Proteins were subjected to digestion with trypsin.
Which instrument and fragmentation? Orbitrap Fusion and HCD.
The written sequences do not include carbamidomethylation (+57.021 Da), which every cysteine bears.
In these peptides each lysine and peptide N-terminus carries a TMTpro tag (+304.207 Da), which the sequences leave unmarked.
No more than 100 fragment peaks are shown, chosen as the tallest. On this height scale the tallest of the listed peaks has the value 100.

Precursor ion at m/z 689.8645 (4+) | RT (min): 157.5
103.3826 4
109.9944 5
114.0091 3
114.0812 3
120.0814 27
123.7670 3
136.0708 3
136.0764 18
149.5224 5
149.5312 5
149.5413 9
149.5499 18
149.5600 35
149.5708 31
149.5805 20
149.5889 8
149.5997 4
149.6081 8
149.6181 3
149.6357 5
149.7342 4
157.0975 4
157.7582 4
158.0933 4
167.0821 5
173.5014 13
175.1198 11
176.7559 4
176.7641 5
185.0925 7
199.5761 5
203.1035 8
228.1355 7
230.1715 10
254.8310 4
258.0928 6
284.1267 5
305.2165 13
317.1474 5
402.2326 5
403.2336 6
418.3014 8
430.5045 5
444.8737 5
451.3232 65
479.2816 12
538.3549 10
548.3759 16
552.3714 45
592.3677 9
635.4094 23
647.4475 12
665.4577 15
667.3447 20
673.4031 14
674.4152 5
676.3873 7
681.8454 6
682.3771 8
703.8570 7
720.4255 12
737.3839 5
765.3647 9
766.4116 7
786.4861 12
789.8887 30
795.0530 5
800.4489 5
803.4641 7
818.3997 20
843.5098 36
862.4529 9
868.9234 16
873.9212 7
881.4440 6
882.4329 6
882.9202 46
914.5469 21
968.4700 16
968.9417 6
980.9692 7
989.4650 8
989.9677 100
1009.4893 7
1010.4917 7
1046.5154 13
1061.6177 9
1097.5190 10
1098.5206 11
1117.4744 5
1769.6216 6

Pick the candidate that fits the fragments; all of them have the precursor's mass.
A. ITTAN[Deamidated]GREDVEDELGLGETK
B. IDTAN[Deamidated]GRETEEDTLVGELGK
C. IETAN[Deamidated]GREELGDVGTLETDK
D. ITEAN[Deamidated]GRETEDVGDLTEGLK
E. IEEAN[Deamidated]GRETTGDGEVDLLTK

E.

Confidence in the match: 98%
What each peak is: tag ion at 305.2165 | b1 at 418.3014 | y1 at 451.3232 | y2 at 552.3714 | y3-H2O at 647.4475 | y3 at 665.4577 | b3 at 676.3873 | b10²⁺ at 703.8570 | y18³⁺ at 737.3839 | b12²⁺ at 789.8887 | b13²⁺ at 818.3997 | b5 at 862.4529 | b14-H2O²⁺ at 873.9212 | b14²⁺ at 882.9202 | b16-H2O²⁺ at 980.9692 | b16²⁺ at 989.9677 | b17²⁺ at 1046.5154